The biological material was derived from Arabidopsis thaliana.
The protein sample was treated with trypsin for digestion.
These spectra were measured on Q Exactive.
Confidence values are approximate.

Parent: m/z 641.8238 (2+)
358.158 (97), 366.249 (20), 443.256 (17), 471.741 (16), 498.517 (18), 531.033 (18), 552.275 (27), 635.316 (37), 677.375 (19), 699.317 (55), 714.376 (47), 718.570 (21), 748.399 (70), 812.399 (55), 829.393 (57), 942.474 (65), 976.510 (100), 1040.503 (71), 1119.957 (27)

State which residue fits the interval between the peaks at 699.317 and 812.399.
The distance between the peaks is 113.082, which fits the residue mass of leucine or isoleucine (L/I), 113.084.

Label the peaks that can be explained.
358.16: b3, 552.28: y4, 635.32: y5-CH4SO, 699.32: y5, 748.40: y6-CH4SO, 812.40: y6, 976.51: y8-CH4SO, 1040.50: y8

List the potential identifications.
LEDLLM(ox)VYDR
P(correct): 99%

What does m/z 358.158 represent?
The identity of the m/z 358.158 peak is b3: the first 3 residues (LED), charge 1+.

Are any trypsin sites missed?
None were missed.

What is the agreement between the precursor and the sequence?
m/z (calc) = 641.8210; error = +4.3 ppm.

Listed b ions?
b3.